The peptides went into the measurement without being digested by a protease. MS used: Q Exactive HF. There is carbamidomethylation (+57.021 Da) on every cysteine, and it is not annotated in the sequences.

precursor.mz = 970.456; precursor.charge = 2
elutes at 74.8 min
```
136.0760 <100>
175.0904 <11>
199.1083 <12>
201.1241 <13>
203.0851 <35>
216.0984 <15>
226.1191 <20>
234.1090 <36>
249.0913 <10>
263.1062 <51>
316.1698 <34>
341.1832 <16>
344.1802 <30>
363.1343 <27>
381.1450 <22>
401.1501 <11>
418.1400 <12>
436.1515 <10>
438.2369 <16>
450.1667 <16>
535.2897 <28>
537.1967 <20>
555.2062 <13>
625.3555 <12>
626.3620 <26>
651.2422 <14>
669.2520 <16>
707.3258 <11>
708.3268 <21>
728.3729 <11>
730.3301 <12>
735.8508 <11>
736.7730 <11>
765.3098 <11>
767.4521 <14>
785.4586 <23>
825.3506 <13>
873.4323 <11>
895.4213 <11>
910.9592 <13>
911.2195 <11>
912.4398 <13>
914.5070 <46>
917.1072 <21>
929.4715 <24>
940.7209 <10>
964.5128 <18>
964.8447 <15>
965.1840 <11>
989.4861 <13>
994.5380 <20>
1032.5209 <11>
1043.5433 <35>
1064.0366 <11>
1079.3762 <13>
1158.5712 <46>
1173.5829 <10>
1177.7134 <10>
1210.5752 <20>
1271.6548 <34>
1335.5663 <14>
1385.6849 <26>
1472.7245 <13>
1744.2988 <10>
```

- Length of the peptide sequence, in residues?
  Its length is 17 residues.

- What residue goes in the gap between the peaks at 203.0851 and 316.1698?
  A difference of 113.0847 is observed; it matches leucine or isoleucine (L/I), residue mass 113.0841.

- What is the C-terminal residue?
  N (asparagine).

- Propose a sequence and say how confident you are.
  AMIIDKLEEDINSSM[+15.9949]TN - 99%

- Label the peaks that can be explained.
  a2+ (175.0904), b2+ (203.0851), y2-H2O+ (216.0984), y2+ (234.1090), int(M[+15.9949]T) (249.0913), b3+ (316.1698), y3-H2O+ (363.1343), y3+ (381.1450), int(NSSM[+15.9949]) (436.1515), y4-H2O+ (450.1667), y5-H2O+ (537.1967), y5+ (555.2062), y6-H2O+ (651.2422), y6+ (669.2520), y7-NH3+ (765.3098), b7-H2O+ (767.4521), b7+ (785.4586), b16-H2O++ (895.4213), b8+ (914.5070), b9+ (1043.5433), b10+ (1158.5712), b11+ (1271.6548), b12+ (1385.6849), b13+ (1472.7245)